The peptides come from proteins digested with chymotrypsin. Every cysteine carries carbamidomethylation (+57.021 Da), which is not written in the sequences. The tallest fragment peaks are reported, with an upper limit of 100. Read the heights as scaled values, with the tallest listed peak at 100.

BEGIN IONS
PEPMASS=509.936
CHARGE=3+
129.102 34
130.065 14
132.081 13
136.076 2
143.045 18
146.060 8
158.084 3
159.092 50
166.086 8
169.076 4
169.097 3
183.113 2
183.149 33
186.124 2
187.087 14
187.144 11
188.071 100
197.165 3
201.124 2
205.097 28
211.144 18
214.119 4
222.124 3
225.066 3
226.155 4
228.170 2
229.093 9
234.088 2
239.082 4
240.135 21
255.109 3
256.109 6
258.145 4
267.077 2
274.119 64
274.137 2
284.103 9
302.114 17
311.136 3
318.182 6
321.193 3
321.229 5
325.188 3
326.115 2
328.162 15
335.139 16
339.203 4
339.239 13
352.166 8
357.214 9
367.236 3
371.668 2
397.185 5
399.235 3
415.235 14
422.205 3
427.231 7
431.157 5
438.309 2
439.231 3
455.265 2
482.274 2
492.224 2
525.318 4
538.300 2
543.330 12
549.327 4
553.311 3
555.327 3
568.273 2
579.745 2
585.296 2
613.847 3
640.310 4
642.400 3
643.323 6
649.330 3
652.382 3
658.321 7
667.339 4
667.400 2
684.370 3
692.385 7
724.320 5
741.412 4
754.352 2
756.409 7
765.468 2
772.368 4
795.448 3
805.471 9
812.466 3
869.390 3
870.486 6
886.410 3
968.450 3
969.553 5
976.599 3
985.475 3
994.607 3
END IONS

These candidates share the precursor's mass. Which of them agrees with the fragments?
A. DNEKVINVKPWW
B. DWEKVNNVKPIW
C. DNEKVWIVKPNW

B; DWEKVNNVKPIW.

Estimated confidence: confident
Explained peaks:
* 205.10 = y1
* 318.18 = y2
* 415.24 = y3
* 543.33 = y4
* 642.40 = y5
* 870.49 = y7
* 969.55 = y8
* 549.33 = y9^2+
* 613.85 = y10^2+
* 302.11 = b2
* 431.16 = b3
* 658.32 = b5
* 772.37 = b6
* 886.41 = b7
* 985.48 = b8
* 187.09 = y1-H2O
* 525.32 = y4-H2O
* 427.23 = y7-NH3^2+
* 284.10 = b2-H2O
* 640.31 = b5-H2O
* 754.35 = b6-H2O
* 968.45 = b8-NH3
* 274.12 = a2
* 328.16 = VNN internal
* 339.20 = EKV-H2O internal
* 339.24 = KPI internal
* 357.21 = EKV internal
* 438.31 = VKPI internal
* 159.09 = imm. W